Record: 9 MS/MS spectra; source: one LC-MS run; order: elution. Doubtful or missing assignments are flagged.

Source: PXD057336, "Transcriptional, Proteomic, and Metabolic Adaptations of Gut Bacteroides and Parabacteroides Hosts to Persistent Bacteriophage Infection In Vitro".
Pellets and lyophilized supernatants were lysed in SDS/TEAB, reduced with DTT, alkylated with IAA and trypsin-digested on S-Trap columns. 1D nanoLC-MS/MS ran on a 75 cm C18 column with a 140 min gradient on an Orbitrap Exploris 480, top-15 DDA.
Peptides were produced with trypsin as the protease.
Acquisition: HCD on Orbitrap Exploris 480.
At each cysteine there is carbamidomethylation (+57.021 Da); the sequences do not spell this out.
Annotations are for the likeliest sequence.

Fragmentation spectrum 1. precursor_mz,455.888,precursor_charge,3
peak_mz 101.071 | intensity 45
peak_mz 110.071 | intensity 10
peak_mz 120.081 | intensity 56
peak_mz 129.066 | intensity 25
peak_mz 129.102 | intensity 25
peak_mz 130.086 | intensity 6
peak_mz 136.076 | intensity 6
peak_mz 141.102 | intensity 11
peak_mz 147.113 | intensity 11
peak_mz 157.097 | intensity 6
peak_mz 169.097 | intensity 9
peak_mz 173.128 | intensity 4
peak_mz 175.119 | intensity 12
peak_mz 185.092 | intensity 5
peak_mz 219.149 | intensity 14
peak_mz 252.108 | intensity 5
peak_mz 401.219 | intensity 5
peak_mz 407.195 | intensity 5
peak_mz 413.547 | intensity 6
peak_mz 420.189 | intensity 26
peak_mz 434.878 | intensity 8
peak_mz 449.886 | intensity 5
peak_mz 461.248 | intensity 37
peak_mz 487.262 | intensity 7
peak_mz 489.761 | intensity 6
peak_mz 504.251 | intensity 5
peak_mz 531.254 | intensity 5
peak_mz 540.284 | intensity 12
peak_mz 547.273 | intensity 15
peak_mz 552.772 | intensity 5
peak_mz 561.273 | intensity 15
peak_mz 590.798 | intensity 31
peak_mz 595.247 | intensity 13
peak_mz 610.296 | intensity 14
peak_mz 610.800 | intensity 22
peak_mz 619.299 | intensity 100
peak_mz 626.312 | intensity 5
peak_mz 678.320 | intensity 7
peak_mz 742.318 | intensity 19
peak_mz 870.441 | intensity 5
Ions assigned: 619.299 y11²⁺ | 101.071 a2 | 461.248 y7²⁺ | 129.066 b2 | 547.273 y9²⁺ | 610.296 y11-H2O²⁺ | 175.119 y1 | 136.076 immonium Y | 449.886 precursor-H2O³⁺
Candidate peptides:
- GAGSGDAREYLNR (0.90)

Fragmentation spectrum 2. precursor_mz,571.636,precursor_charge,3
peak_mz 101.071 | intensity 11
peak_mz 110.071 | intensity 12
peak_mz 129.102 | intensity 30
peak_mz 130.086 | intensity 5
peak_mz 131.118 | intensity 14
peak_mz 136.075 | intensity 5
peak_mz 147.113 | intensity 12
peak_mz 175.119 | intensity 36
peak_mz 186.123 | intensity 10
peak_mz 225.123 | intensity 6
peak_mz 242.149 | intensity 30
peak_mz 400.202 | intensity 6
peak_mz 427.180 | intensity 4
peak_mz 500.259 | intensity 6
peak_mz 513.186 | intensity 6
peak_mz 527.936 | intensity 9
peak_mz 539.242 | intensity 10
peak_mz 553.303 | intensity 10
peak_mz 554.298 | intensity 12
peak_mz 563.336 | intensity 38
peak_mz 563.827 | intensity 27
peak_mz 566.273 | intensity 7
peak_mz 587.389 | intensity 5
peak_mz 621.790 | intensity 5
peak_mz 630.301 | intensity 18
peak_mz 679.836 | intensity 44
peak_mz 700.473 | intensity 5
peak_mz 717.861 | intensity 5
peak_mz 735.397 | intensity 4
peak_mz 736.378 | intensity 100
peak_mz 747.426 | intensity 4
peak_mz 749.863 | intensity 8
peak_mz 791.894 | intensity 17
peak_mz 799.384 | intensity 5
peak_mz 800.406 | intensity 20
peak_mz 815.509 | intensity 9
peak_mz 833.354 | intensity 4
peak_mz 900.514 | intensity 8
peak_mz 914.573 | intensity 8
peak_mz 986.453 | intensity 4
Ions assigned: 736.378 y12²⁺ | 679.836 y11²⁺ | 175.119 y1 | 242.149 b2 | 800.406 y13²⁺ | 630.301 y10²⁺ | 791.894 y13-NH3²⁺ | 101.071 immonium Q | 566.273 y9²⁺ | 225.123 b2-NH3 | 400.202 y6-H2O²⁺ | 621.790 y10-NH3²⁺ | 986.453 y8-NH3
Candidate peptides:
- IQIVQQEGEREVER (0.90)

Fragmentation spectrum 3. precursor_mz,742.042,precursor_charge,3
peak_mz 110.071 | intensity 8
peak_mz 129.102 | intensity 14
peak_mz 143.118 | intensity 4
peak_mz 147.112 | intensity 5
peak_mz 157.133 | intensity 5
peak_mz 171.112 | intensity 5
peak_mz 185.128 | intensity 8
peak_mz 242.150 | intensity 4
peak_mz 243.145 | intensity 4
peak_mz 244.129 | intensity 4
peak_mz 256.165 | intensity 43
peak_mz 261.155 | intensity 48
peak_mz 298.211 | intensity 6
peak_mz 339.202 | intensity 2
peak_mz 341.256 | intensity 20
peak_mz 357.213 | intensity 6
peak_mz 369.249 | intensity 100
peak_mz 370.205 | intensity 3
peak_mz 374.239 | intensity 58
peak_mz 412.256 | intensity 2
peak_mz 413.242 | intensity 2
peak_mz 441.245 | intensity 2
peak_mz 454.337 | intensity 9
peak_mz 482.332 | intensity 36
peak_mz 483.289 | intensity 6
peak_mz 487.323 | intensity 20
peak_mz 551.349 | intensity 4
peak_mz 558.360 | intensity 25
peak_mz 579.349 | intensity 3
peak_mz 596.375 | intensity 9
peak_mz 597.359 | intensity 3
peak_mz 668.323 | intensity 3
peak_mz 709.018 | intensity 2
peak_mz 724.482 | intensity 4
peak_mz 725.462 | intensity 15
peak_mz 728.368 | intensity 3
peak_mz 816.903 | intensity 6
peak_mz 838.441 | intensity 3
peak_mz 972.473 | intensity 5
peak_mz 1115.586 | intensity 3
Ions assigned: 129.102 y1-H2O | 110.071 immonium H | 816.903 y14²⁺ | 171.112 b2 | 147.112 y1 | 972.473 y8 | 242.150 b3 | 143.118 a2 | 668.323 y11²⁺ | 1115.586 b11 | 709.018 y19³⁺
Candidate peptides:
- VAAVNHPSLPEHPDHALYEK (0.90)

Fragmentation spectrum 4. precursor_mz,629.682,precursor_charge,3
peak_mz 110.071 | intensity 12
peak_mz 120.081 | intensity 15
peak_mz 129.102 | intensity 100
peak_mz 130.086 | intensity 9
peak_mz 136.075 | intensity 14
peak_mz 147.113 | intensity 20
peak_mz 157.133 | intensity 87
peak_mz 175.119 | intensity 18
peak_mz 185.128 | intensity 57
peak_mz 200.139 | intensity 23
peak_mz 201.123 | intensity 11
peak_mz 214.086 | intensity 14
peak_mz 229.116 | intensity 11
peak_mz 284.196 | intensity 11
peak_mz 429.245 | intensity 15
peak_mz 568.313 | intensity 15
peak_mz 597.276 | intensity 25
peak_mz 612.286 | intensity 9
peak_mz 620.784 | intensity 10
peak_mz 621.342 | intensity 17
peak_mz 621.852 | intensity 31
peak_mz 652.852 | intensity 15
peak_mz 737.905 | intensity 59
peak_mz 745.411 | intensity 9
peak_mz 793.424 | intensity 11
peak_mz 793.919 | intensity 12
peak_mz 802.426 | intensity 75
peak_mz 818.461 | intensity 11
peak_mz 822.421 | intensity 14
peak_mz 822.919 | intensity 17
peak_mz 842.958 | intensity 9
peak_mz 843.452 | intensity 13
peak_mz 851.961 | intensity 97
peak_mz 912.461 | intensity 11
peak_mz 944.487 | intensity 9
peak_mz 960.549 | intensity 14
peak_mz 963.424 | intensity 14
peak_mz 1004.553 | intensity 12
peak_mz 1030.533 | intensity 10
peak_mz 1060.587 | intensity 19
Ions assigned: 129.102 y1-H2O | 851.961 y16²⁺ | 157.133 a2 | 802.426 y15²⁺ | 737.905 y14²⁺ | 185.128 b2 | 200.139 y2-H2O | 147.113 y1 | 568.313 y16³⁺ | 652.852 y12²⁺ | 429.245 y4 | 960.549 y9 | 843.452 y16-NH3²⁺ | 793.919 y15-NH3²⁺ | 229.116 VE internal | 284.196 b3 | 201.123 y2-NH3 | 793.424 y15-H2O²⁺ | 130.086 y1-NH3 | 842.958 y16-H2O²⁺
Candidate peptides:
- AIVEGINMVSKSTKPNAK (0.90)

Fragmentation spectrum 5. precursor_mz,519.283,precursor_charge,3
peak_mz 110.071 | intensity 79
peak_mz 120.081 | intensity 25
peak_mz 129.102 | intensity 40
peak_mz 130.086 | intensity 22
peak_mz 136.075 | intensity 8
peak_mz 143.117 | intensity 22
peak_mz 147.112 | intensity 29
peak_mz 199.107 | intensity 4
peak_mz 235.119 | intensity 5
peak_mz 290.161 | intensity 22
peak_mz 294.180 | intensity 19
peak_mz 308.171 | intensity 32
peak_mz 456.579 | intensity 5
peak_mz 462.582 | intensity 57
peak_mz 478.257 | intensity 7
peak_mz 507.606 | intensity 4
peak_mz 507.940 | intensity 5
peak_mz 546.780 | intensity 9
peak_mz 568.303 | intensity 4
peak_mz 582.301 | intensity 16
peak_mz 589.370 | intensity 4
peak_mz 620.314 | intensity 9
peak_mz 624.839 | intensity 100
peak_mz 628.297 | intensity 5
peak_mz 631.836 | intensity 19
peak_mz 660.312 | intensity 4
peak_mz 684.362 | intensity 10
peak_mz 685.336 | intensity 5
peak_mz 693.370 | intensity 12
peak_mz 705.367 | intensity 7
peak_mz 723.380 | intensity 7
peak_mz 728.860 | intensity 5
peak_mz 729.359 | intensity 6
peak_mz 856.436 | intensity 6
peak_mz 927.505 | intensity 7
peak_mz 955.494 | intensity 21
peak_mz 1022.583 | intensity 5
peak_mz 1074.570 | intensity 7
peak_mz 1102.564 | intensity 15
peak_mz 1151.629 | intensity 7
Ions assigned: 624.839 y10²⁺ | 110.071 immonium H | 462.582 y11³⁺ | 129.102 y1-H2O | 308.171 b3 | 147.112 y1 | 120.081 immonium F | 290.161 b3-H2O | 143.117 a2 | 130.086 y1-NH3 | 631.836 b11²⁺ | 294.180 y2 | 582.301 b10²⁺ | 693.370 y11²⁺ | 684.362 y11-H2O²⁺ | 136.075 immonium Y | 1151.629 y9 | 705.367 b12²⁺ | 1022.583 y8 | 235.119 HP internal | 589.370 y5 | 660.312 PENYR internal
Candidate peptides:
- GIHPENYRPVVFK (0.99)

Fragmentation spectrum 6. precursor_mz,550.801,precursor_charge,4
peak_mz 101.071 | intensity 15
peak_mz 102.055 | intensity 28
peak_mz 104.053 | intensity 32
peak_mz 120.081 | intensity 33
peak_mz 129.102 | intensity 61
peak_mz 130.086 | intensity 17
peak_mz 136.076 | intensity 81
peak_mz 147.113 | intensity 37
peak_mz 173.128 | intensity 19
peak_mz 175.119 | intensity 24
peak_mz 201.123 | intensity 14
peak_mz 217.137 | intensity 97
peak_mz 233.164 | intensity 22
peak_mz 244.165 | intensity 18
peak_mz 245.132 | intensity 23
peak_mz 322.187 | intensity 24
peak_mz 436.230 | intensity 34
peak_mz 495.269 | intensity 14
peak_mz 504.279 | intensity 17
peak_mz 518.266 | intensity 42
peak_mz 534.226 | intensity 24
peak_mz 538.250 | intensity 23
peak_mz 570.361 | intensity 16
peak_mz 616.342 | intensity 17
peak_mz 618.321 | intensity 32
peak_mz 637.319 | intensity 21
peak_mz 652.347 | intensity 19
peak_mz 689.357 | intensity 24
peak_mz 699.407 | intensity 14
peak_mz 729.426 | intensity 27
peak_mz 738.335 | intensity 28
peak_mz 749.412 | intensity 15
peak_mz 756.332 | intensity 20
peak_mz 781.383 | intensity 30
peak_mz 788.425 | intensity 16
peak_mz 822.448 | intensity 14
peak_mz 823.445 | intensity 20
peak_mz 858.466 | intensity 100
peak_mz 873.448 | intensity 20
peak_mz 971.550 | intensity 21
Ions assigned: 858.466 y15²⁺ | 136.076 immonium Y | 129.102 y1-H2O | 147.113 y1 | 102.055 immonium E | 652.347 b12²⁺ | 244.165 y2 | 130.086 y1-NH3 | 570.361 y5 | 699.407 y6
Candidate peptides:
- AAVKDGEVIKEYPTEVINPK (0.90)

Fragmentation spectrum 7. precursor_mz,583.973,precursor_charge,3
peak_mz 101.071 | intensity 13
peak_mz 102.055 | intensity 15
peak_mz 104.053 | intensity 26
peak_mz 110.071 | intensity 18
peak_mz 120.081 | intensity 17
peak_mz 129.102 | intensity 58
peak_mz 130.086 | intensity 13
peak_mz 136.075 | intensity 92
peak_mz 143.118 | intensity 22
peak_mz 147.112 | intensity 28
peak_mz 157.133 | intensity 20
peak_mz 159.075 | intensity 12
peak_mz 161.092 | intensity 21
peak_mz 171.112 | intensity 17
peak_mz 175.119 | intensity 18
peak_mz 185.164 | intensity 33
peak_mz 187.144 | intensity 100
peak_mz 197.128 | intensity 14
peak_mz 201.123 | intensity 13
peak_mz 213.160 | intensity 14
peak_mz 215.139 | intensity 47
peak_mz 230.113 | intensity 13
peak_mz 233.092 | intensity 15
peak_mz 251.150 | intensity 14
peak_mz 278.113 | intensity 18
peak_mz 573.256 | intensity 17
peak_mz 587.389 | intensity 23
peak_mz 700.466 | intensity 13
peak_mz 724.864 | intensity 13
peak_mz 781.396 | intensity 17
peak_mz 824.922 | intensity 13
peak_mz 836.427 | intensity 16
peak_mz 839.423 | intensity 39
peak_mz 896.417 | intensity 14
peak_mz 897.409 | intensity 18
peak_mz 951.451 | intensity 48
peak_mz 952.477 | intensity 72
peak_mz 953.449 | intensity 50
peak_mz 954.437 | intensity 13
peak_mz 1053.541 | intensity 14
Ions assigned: 136.075 immonium Y | 129.102 y1-H2O | 147.112 y1 | 587.389 y6 | 278.113 b2 | 102.055 immonium E | 700.466 y7 | 130.086 y1-NH3 | 101.071 immonium Q | 201.123 y2-NH3
Candidate peptides:
- YNTQLDDAEIAAKVAK (0.90)

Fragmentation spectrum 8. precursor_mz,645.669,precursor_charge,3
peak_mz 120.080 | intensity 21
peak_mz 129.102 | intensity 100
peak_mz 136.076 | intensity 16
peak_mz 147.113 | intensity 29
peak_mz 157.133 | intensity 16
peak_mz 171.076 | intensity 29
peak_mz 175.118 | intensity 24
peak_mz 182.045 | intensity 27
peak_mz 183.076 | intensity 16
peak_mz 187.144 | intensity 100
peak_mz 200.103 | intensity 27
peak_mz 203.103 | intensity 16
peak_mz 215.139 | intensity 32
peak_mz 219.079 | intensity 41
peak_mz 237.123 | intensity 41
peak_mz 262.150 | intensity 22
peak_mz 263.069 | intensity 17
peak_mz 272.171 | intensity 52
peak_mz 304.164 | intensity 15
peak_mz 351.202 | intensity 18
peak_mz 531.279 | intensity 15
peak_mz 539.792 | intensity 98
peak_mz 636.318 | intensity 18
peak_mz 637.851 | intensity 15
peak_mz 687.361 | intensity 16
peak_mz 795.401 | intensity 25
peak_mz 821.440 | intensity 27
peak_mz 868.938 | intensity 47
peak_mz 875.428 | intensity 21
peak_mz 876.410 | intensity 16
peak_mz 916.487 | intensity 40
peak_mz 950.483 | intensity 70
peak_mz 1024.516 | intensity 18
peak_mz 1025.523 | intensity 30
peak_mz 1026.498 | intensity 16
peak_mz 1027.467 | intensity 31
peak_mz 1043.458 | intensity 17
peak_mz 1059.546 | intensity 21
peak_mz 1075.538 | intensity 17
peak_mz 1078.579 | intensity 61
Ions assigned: 916.487 y8 | 175.118 y1 | 136.076 immonium Y
Candidate peptides:
- SLKGDYNQLPEAPALYR (0.60)

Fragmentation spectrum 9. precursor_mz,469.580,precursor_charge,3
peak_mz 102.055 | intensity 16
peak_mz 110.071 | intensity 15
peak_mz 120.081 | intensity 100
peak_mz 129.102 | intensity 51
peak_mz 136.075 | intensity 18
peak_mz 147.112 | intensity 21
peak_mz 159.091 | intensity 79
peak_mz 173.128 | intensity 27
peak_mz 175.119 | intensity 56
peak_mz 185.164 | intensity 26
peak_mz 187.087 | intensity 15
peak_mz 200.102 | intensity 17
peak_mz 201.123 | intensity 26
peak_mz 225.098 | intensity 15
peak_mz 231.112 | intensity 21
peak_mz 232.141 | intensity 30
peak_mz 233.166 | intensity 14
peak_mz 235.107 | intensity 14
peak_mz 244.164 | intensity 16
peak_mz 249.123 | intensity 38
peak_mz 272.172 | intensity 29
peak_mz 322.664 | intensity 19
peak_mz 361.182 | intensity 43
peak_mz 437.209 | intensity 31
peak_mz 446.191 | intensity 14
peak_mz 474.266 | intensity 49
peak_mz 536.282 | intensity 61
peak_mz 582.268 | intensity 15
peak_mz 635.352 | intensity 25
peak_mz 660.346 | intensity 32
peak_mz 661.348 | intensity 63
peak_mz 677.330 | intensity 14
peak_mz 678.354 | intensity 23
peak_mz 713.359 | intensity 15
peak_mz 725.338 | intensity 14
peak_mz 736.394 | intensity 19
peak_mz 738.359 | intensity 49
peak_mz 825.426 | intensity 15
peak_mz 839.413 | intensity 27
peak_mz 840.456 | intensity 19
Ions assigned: 120.081 immonium F | 536.282 y4 | 175.119 y1 | 437.209 y3 | 635.352 y5 | 736.394 y6 | 200.102 b2 | 102.055 immonium E
Candidate peptides:
- AQEAGITTVVFDR (0.99)